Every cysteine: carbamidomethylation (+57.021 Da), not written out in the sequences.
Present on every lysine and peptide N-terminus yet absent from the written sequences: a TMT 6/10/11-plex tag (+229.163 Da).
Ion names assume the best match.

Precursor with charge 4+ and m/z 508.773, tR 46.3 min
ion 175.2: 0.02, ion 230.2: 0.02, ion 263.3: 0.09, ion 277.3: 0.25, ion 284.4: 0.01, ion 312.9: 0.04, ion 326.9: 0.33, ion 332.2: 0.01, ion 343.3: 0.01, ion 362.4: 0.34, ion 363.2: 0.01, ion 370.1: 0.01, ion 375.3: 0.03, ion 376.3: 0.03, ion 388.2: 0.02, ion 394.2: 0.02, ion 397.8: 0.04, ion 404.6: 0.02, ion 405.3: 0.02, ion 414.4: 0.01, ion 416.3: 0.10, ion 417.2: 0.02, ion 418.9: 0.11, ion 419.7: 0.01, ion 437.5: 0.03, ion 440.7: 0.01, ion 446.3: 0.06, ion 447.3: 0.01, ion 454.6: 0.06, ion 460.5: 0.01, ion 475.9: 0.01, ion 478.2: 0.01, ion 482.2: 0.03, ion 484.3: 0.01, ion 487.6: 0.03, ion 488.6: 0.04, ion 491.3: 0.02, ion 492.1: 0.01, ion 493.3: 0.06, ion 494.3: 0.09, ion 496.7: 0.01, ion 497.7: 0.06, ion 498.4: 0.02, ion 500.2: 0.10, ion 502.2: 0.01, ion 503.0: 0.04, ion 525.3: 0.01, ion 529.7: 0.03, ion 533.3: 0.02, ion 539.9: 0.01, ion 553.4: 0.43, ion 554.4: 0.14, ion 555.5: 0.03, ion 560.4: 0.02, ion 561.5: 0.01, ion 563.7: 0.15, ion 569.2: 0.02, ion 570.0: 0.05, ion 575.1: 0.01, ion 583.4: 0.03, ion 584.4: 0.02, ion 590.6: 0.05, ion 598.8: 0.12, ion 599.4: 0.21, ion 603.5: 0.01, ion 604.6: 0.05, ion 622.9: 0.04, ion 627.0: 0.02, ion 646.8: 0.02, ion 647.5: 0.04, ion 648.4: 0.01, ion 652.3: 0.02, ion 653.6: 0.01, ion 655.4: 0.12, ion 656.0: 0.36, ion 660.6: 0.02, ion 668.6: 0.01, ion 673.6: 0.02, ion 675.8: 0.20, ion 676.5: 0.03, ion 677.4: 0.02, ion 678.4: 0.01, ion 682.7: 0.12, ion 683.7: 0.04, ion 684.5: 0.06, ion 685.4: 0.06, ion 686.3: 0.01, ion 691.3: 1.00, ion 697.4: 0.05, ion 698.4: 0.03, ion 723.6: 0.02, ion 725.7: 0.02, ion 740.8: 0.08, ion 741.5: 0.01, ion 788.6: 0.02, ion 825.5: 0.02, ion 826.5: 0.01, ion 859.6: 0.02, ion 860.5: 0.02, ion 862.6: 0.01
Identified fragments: y1 +R = 175.2, y3 +SL = 375.3, y4 +A = 446.3, y5 +H = 583.4, y6 +N = 697.4, y9²⁺ +NWQ = 563.7, y10²⁺ +A = 598.8, y11²⁺ +L = 655.4, y12²⁺ +A = 691.3, y13³⁺ +V = 494.3, b2 +GE = 416.3, b3 +H = 553.4, b3²⁺ = 277.3, b4²⁺ +V = 326.9, b5²⁺ +A = 362.4, b6²⁺ +L = 418.9, b2 isotope = 417.2, y4 isotope = 447.3, b3 isotope = 554.4
Assignment: GEHVALANWQNHASLR
Reliability: high, 99%
Not ruled out: n/a
Molecular formula: C86[13C]4H139N28[15N]O25 | Cleavages seen: 11 of 15 | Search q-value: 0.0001 | From protein: Translation initiation factor eIF2B subunit delta (EIF2B4, Q9UI10) | Taxon: Homo sapiens | Order not fixed by the main ion series: G1-E2, N8-Q10, S14-L15

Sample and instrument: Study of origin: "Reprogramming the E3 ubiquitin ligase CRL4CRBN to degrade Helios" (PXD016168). The biological source of the sample is Homo sapiens. Recorded for this sample: run type: fraction series; strain: Jurkat; material: cells; health: T-cell acute lymphoblastic leukemia cell line; time: 4 hours; tmt channels: vehicle (DMSO) x3, ALV1 1 µM, ALV2 1 µM; fraction: 17. For digestion, trypsin was used. Note that the data were acquired on Orbitrap Fusion Lumos with CID fragmentation. Fragment masses are of low resolution, good to about 0.5 m/z.